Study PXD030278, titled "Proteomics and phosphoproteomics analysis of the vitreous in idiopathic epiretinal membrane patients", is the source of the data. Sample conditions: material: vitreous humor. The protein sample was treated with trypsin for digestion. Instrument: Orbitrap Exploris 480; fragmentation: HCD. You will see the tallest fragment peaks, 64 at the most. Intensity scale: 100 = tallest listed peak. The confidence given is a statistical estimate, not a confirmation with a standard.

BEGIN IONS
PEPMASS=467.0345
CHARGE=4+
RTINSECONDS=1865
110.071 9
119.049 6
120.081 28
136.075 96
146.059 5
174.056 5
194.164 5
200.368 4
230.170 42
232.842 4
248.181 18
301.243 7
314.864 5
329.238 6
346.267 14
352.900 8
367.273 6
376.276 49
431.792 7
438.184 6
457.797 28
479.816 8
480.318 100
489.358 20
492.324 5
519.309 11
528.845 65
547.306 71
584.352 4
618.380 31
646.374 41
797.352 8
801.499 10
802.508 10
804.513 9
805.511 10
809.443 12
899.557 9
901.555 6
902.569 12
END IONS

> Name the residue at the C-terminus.
Lysine, symbol K.

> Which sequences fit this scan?
[TMT6plex]-VW[Dioxidation]VYPPEK[TMT6plex]K[TMT6plex] (prob. 90%)

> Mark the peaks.
136.075 = immonium Y, 230.170 = tag ion, 301.243 = a1, 329.238 = b1, 352.900 = y5 3+, 367.273 = y2 2+, 376.276 = y1, 431.792 = y3 2+, 480.318 = y4 2+, 519.309 = a2, 528.845 = y5 2+, 547.306 = b2, 618.380 = a3, 646.374 = b3, 809.443 = b4

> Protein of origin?
Hemopexin (HPX, P02790), residues 116 to 124.

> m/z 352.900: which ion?
The identity of the m/z 352.900 peak is y5 3+: the last 5 residues (PPEKK), charge 3+.

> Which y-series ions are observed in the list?
y1, y2, y3, y4 and y5.

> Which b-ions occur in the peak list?
b1, b2, b3 and b4.